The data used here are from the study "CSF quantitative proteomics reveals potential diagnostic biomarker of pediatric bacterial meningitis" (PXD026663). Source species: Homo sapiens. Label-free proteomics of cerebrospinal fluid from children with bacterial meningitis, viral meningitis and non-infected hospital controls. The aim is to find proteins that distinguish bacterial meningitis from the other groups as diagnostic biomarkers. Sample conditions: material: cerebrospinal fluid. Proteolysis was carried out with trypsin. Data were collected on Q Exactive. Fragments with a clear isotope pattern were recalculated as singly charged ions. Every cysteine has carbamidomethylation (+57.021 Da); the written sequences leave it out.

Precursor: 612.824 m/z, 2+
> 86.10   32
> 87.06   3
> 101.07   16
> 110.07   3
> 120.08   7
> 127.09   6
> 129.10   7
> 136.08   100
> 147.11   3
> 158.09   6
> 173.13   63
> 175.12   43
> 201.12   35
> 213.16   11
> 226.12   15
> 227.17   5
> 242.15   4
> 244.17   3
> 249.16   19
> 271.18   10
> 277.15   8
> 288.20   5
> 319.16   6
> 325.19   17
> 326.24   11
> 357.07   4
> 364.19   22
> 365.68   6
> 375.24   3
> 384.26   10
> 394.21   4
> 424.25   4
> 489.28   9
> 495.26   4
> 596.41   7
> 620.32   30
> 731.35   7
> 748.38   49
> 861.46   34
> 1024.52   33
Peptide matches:
  TVYLQMNSLR, probability 99%
Modified residues: none
Chemical formula: C53H89N15O16S
Share of listed intensity explained: 81%
Bonds covered: 8 of 9
Protein: Immunoglobulin alpha-2 heavy chain (P0DOX2)
Protein positions: 77-86
Taxon: Homo sapiens
Measured neutral mass: 1223.633 Da
Termini: one end was not made by the enzyme
Residues whose order the peaks leave open: T1-V2
Assignments:
> 86.10   32 = L/I immonium
> 87.06   3 = N immonium
> 101.07   16 = Q immonium
> 110.07   3 = ?
> 120.08   7 = ?
> 127.09   6 = ?
> 129.10   7 = ?
> 136.08   100 = Y immonium
> 147.11   3 = ?
> 158.09   6 = y1-NH3
> 173.13   63 = a2
> 175.12   43 = y1
> 201.12   35 = b2
> 213.16   11 = ?
> 226.12   15 = ?
> 227.17   5 = ?
> 242.15   4 = int. LQ
> 244.17   3 = ?
> 249.16   19 = int. YL-CO
> 271.18   10 = y2-NH3
> 277.15   8 = int. YL
> 288.20   5 = y2
> 319.16   6 = ?
> 325.19   17 = ?
> 326.24   11 = ?
> 357.07   4 = ?
> 364.19   22 = b3
> 365.68   6 = y6-H2O++
> 375.24   3 = y3
> 384.26   10 = ?
> 394.21   4 = ?
> 424.25   4 = ?
> 489.28   9 = y4
> 495.26   4 = ?
> 596.41   7 = ?
> 620.32   30 = y5
> 731.35   7 = y6-NH3
> 748.38   49 = y6
> 861.46   34 = y7
> 1024.52   33 = y8